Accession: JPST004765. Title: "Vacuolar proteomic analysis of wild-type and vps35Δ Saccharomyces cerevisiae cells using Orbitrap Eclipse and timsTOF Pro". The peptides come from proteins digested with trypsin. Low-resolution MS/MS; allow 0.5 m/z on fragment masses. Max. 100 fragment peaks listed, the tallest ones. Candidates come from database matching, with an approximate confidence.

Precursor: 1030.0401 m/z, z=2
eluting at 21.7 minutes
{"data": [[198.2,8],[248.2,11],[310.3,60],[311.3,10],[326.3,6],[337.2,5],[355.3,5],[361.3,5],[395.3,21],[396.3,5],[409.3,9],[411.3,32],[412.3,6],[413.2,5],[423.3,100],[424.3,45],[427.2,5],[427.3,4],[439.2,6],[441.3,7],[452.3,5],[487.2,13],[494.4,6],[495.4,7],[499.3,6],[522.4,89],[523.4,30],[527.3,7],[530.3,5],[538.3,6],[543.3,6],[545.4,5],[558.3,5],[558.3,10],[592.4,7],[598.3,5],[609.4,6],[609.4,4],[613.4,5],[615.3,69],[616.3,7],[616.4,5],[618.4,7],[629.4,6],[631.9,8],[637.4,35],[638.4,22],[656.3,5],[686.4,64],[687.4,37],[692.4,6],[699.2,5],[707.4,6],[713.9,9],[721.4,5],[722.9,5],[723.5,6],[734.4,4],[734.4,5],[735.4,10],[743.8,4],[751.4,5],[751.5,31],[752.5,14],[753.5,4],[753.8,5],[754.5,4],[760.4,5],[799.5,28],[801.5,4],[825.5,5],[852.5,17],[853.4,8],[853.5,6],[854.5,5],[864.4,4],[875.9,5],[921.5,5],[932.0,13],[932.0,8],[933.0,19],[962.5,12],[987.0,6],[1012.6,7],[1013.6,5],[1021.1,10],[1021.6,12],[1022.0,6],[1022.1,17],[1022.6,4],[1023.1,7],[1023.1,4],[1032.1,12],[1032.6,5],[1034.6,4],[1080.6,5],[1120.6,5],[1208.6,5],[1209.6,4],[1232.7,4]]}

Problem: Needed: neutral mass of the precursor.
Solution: A neutral mass of 2058.066 Da follows from (m/z − 1.00728) × 2.

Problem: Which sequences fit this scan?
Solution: PVILVDNTSSAYIAGFYTK, confident, 99%

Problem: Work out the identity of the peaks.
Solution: {"423.3": "b4", "522.4": "b5", "615.3": "y5", "686.4": "y6", "310.3": "b3", "687.4": "y6 isotope", "637.4": "b6", "411.3": "y3", "751.5": "b7", "523.4": "b5 isotope", "799.5": "y7", "395.3": "a4", "852.5": "b8", "752.5": "b7 isotope", "932.0": "y17^2", "962.5": "y8", "248.2": "y2", "1021.1": "precursor-H2O^2", "558.3": "y4", "853.4": "b8 isotope", "616.3": "y5 isotope", "494.4": "a5", "412.3": "y3 isotope", "609.4": "a6", "723.5": "a7", "921.5": "b9-H2O", "734.4": "b7-NH3", "1120.6": "y10", "598.3": "y5-NH3", "1080.6": "b11-NH3", "1232.7": "a12"}